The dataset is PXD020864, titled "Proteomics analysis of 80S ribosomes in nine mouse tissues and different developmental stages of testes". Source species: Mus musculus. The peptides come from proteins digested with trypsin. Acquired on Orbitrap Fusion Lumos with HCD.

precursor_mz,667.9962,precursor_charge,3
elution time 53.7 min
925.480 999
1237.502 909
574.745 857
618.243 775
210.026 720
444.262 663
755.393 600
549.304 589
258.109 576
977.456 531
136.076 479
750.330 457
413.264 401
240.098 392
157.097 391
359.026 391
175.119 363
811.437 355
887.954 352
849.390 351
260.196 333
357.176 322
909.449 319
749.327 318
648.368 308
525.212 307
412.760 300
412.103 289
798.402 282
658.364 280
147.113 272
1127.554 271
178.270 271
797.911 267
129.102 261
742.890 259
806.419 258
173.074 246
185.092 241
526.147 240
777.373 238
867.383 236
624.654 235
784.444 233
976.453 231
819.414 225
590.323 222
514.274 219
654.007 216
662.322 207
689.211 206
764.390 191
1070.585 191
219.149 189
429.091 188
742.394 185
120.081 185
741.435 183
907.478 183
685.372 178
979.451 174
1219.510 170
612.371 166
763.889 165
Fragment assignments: 175.119 -> y1; 514.274 -> y4; 685.372 -> y5; 784.444 -> y6; 763.889 -> y12^2; 909.449 -> y14^2; 185.092 -> b2; 819.414 -> y13-NH3^2; 157.097 -> a2; 662.322 -> parent-NH3^3; 120.081 -> immonium F; 136.076 -> immonium Y; 764.390 -> y12^2 13C
Top candidate: SPYQEFTDHLVK(carb)THTR
Estimated probability: 0.30
Alternatives: (carb)-SPYQEFTDHLVKTHTR, probability 0.05; none of these, probability 0.65